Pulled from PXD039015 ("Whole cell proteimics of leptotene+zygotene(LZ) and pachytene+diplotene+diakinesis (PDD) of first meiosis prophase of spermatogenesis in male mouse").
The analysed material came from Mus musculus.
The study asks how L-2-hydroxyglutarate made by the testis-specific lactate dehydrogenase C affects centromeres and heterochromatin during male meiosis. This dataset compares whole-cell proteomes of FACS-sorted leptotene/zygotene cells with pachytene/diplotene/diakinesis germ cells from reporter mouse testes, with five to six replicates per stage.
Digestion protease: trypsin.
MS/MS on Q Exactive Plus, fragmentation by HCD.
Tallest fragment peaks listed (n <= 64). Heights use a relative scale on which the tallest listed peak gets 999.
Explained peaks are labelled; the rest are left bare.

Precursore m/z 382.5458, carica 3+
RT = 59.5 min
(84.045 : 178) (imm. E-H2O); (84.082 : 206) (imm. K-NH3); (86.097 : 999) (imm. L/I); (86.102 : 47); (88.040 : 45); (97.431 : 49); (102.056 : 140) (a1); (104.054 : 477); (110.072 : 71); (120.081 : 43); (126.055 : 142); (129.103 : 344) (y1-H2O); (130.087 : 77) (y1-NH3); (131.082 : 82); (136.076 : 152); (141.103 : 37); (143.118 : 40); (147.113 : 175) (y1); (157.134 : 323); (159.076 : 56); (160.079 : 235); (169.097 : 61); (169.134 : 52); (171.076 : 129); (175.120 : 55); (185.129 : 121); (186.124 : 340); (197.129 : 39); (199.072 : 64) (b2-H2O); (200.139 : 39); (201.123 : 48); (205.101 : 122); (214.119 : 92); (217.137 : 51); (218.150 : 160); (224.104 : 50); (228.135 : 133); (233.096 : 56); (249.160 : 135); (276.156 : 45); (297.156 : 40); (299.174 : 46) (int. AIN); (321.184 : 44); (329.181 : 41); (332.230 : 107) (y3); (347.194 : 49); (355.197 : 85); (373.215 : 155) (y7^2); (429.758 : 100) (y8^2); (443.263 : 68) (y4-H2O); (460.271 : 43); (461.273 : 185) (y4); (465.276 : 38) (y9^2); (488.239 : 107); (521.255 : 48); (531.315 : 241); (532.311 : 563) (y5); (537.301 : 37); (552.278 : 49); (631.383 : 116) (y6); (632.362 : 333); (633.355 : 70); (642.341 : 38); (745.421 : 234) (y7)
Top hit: ESAINVAEGKK, probability 99%
PTMs: none | Calculated monoisotopic mass: 1144.6088 Da | Mass error: +5.9 ppm | Bonds covered: 8 of 10 | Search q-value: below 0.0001 | Species: Mus musculus